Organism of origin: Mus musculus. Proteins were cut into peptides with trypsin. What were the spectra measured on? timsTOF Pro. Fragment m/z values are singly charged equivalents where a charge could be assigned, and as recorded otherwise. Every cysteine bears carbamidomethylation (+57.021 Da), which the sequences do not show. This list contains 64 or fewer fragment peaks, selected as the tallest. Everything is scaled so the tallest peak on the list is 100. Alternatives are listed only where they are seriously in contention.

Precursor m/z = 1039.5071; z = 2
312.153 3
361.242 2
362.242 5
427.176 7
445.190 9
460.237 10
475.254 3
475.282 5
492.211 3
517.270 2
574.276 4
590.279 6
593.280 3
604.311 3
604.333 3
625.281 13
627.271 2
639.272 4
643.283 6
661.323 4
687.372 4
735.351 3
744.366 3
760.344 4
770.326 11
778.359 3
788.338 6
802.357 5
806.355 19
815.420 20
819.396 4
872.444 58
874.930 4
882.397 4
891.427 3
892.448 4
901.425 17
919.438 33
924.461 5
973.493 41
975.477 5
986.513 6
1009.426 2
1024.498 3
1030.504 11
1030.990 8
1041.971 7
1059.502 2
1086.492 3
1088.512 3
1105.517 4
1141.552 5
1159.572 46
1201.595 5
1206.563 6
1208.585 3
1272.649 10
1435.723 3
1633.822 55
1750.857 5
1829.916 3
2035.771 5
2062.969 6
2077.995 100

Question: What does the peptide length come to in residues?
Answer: Peptide length = 18 residues.

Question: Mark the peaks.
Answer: y3+ +TLK 361.242; y4+ +N 475.282; y5+ +E 604.333; y7+ +PN 815.420; y8+ +G 872.444; y9+ +T 973.493; y10+ +W 1159.572; y11+ +L 1272.649; y12+ +Y 1435.723; y14+ +PT 1633.822; y15++ +D 874.930; y16++ +V 924.461; b4+ 445.190; b6+ +PT 643.283; b7+ +Y 806.355; b8+ +L 919.438; b9+ +W 1105.517; b10+ +T 1206.563; y10-H2O+ 1141.552; y16-H2O+ 1829.916; b3-H2O+ 312.153; b4-H2O+ 427.176; b6-H2O+ 625.281; b7-H2O+ 788.338; b8-H2O+ 901.425; a7+ 778.359; precursor-H2O++ 1030.504; precursor-NH3++ 1030.990; precursor+ 2077.995; internal-PTYL 475.254

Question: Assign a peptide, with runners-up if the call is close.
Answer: ETVDPTYLWTGPNENTLK
Probability: 0.99

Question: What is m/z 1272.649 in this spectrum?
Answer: The peak at m/z 1272.649 is assigned to y11+, which represents the last 11 residues (LWTGPNENTLK), charge 1+.

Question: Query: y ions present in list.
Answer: y3, y4, y5, y7, y8, y9, y10, y11, y12, y14, y15 and y16.

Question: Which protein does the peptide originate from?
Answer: Zona pellucida-binding protein 2 (Zpbp2, Q6X786), residues 63 to 80.